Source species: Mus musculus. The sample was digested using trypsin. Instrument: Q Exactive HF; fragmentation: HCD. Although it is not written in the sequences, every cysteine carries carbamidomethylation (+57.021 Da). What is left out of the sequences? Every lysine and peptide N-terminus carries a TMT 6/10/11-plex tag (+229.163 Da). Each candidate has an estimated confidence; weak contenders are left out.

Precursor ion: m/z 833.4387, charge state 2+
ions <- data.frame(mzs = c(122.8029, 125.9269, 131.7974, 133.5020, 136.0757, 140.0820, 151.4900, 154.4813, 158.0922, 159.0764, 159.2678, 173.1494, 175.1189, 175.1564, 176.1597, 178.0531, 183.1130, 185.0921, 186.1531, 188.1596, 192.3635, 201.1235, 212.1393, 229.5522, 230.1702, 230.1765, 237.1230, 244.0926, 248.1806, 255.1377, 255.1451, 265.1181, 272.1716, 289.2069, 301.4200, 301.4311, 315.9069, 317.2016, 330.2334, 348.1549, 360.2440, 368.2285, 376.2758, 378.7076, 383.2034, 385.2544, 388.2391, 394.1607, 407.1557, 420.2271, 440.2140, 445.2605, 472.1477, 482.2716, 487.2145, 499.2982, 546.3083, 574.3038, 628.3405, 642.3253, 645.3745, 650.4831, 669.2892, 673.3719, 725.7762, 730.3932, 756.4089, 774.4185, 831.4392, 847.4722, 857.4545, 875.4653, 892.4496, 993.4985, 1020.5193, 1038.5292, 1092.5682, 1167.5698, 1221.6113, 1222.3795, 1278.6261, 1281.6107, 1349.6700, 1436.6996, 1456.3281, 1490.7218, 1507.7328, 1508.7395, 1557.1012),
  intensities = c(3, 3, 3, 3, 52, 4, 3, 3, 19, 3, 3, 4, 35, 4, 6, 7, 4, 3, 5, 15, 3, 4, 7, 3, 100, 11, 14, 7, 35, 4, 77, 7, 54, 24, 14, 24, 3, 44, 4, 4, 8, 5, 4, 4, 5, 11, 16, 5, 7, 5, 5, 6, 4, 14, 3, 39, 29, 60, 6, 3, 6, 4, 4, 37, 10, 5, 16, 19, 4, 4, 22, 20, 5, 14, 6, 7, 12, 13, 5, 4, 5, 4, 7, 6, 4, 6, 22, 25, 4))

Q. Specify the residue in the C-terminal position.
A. Arginine, R.

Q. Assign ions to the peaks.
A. 175.1189 is y1, 272.1716 is y2, 385.2544 is y3, 499.2982 is y4, 628.3405 is y5, 892.4496 is y7, 993.4985 is y8, 1092.5682 is y9, 1221.6113 is y10, 1278.6261 is y11, 1349.6700 is y12, 317.2016 is b1, 388.2391 is b2, 445.2605 is b3, 574.3038 is b4, 673.3719 is b5, 774.4185 is b6, 875.4653 is b7, 1038.5292 is b8, 1167.5698 is b9, 1281.6107 is b10, 158.0922 is y1-NH3, 255.1451 is y2-NH3, 368.2285 is y3-NH3, 482.2716 is y4-NH3, 756.4089 is b6-H2O, 857.4545 is b7-H2O, 1020.5193 is b8-H2O, 289.2069 is a1, 360.2440 is a2, 546.3083 is a4, 645.3745 is a5, 847.4722 is a7, 183.1130 is int VT-H2O, 201.1235 is int VT, 237.1230 is int TY-CO, 244.0926 is int EN, 265.1181 is int TY, 394.1607 is int TYE, 407.1557 is int YEN, 136.0757 is imm(Y), 230.1702 is intact tag

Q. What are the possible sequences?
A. SAGEVTTYENLPR (prob. 99%)

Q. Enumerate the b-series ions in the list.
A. b1, b2, b3, b4, b5, b6, b7, b8, b9 and b10.

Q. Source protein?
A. RIKEN cDNA 4933427D14 gene (4933427D14Rik, A0A0N4SUT6), residues 891 to 903.

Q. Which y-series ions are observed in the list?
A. y1, y2, y3, y4, y5, y7, y8, y9, y10, y11 and y12.